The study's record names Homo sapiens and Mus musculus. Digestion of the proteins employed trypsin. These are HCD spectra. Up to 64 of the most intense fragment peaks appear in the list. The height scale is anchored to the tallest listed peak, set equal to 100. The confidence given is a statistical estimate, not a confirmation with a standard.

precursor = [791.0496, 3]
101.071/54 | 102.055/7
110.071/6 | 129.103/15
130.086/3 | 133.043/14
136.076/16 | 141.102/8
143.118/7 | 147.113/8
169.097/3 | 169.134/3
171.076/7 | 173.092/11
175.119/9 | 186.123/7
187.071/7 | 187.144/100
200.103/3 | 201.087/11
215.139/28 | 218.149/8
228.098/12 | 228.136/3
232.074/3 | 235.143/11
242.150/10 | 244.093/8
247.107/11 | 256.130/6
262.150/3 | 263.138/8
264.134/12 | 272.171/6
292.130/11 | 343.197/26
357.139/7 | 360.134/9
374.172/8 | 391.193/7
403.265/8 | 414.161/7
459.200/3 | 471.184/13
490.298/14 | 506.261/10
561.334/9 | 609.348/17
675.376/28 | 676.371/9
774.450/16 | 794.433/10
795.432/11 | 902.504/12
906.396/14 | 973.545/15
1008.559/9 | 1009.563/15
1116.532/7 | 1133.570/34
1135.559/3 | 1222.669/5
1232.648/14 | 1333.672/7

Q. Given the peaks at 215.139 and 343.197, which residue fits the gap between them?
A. Here the gap is 128.058, a match for glutamine (Q) with its residue mass of 128.059.

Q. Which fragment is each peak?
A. imm(Q) = 101.071 | y_1-H2O = 129.103 | y_1-NH3 = 130.086 | imm(C(cam)) = 133.043 | imm(Y) = 136.076 | y_1 = 147.113 | internal AD = 187.071 | a_2 = 187.144 | internal AQ = 200.103 | b_2 = 215.139 | y_2 = 218.149 | internal QV = 228.136 | internal C(cam)A = 232.074 | internal YV-CO = 235.143 | internal LQ = 242.150 | internal YV = 263.138 | internal QY-CO = 264.134 | internal QY = 292.130 | b_3 = 343.197 | internal C(cam)AQ = 360.134 | y_3 = 403.265 | internal VC(cam)AQ = 459.200 | y_4 = 490.298 | b_4 = 506.261 | y_5 = 561.334 | y_6 = 675.376 | b_6 = 676.371 | y_7 = 774.450 | y_8 = 902.504 | y_9 = 973.545 | y_10 = 1133.570 | y_20++ = 1135.559 | y_11 = 1232.648 | y_12 = 1333.672

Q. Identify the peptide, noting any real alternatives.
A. TLQYVADSC(cam)TVC(cam)AQVNASK(cam)AK
Conf.: very likely, 90%